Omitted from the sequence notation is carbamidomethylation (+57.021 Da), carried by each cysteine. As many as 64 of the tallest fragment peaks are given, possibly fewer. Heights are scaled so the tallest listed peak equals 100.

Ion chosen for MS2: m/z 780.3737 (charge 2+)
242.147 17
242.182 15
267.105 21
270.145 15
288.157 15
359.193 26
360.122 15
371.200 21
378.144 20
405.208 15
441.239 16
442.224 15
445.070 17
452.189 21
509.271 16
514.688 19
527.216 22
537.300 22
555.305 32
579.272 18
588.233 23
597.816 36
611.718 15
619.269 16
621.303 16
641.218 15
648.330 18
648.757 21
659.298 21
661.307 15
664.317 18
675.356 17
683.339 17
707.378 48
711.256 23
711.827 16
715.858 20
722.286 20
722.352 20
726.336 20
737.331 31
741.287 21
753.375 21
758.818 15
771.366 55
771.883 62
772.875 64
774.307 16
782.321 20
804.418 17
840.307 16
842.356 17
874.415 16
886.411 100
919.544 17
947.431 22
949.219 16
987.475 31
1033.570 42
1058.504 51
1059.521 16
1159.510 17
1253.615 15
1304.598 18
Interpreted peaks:
707.378 y6
1033.570 y9 +NVL
715.858 y12²⁺ +HEM
267.105 b2 +EH
722.286 b6-H2O
771.366 parent-H2O²⁺
242.147 int GIA
405.208 int YGIA
Possible peptides:
1) EHEMNVLYGIAQR [90%]
Mods: none
Chemical formula: C67H106N20O21S
Calculated mass: 1558.7562 Da
Share of listed intensity explained: 16%
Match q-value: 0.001

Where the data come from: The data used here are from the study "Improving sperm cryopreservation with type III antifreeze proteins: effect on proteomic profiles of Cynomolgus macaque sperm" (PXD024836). Sample details: organism: Macaca fascicularis; material: sperm. Proteolytic enzyme: trypsin. For these measurements the instrument was timsTOF Pro.